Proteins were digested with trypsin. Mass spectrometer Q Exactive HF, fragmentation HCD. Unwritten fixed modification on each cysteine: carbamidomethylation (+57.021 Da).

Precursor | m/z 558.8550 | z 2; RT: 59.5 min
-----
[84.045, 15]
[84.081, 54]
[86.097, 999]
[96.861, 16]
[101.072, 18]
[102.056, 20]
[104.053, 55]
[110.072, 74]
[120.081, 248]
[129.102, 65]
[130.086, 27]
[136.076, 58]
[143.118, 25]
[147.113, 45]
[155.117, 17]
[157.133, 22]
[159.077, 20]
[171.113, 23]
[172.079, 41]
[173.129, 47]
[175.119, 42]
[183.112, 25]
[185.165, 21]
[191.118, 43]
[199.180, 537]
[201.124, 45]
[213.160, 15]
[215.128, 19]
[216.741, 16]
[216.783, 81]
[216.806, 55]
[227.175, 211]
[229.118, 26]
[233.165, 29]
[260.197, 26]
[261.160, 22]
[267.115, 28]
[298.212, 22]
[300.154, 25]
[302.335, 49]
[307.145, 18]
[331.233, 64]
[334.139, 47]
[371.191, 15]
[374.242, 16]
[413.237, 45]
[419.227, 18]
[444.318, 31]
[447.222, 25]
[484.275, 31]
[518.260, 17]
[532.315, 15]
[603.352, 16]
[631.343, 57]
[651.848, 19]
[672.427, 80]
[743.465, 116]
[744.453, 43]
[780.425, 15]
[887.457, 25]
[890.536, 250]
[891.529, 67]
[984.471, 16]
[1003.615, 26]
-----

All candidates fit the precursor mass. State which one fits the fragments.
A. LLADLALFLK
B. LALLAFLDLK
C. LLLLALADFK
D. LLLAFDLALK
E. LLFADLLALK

E.

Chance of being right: 0.99
Labelled peaks: y(1) (147.113); y(2) (260.197); y(3) (331.233); y(4) (444.318); y(6) (672.427); y(7) (743.465); y(8) (890.536); y(9) (1003.615); b(2) (227.175); b(3) (374.242); y(1)-18 (129.102); y(1)-17 (130.086); a(2) (199.180); int DL-28 (201.124); int DL (229.118); int LF-28 (233.165); int LF (261.160); int LLA (298.212); int ADL (300.154); int FAD (334.139); int ADLL (413.237); int LFAD (447.222); imm K-17 (84.081); imm L/I (86.097); imm F (120.081)